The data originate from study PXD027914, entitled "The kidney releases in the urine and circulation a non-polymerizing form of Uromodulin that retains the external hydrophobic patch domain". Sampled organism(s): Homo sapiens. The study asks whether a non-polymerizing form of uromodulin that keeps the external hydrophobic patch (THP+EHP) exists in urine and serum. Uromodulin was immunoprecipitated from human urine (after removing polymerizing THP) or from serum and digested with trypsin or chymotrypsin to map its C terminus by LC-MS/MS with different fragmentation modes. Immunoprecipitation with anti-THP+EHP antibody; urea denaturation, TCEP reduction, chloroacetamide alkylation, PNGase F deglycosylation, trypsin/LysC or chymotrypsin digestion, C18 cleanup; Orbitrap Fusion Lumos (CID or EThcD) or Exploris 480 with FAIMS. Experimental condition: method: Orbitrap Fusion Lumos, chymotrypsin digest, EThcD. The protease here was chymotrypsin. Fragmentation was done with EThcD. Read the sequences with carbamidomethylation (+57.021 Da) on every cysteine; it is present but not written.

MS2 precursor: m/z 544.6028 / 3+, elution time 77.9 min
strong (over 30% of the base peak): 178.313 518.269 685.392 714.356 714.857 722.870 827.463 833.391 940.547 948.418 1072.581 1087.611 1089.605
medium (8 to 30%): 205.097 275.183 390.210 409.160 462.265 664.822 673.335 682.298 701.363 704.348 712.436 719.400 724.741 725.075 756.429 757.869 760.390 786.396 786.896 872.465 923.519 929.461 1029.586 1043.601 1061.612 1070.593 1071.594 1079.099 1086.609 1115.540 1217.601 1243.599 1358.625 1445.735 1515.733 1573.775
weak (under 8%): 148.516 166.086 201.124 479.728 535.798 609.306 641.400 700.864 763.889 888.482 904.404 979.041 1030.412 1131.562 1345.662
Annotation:
205.097 → y1
1131.562 → y8
685.392 → z5
929.461 → z7
1115.540 → z8
1243.599 → z9
1358.625 → z10
757.869 → z11(2+)
664.822 → b10(2+)
714.356 → b11(2+)
275.183 → c2
390.210 → c3
518.269 → c4
704.348 → c5
833.391 → c6
948.418 → c7
1217.601 → c9
609.306 → c9(2+)
1345.662 → c10
673.335 → c10(2+)
722.870 → c11(2+)
1515.733 → z11+H
714.857 → b11(2+) 13C
Assignment: TRDQWEDRIQVW
Probability: 99%
Molecular formula: C72H106N22O22; Calculated monoisotopic mass: 1630.7852 Da; Error: +0.8 ppm; Explained intensity: 40%; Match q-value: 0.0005; Protein match: Ezrin (EZR, P15311); Protein positions: 164-175; Taxon: Homo sapiens